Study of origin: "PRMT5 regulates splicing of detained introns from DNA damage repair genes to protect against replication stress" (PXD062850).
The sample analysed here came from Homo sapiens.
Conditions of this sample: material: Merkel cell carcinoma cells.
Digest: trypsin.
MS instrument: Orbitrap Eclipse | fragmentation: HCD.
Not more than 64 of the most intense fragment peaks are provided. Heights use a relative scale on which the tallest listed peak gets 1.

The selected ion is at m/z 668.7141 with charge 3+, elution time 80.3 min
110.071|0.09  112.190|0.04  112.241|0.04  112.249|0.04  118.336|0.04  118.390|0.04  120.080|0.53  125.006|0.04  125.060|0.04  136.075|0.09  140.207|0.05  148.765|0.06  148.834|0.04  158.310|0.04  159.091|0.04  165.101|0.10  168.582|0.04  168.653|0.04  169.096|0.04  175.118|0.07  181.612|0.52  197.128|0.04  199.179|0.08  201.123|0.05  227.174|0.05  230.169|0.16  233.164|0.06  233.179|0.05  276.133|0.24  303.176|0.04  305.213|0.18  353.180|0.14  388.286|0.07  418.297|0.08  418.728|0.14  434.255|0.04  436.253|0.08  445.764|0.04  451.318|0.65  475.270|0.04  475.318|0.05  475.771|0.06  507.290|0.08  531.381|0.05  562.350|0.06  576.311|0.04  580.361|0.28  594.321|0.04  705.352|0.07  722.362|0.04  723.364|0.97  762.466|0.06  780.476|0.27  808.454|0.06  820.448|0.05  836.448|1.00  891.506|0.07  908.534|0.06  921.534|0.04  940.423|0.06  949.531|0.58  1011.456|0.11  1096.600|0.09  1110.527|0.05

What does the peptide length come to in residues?
Its length is 12 residues.

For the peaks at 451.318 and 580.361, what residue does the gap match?
The spacing of 129.043 matches glutamate (E), whose residue mass is 129.043.

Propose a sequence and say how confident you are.
(tmtpro)-MASELLFQLSEK(tmtpro)
Estimated confidence: 99%

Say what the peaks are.
120.080 imm F | 199.179 int(LL-CO) | 201.123 int(LS) | 227.174 int(LL) | 276.133 int(FQ) | 305.213 whole tag | 436.253 b1 | 445.764 y5-H2O++ | 451.318 y1 | 507.290 b2 | 562.350 y2-H2O | 576.311 b3-H2O | 580.361 y2 | 594.321 b3 | 705.352 b4-H2O | 723.364 b4 | 762.466 y4-H2O | 780.476 y4 | 808.454 a5 | 836.448 b5 | 891.506 y5-NH3 | 908.534 y5 | 921.534 a6 | 949.531 b6 | 1096.600 b7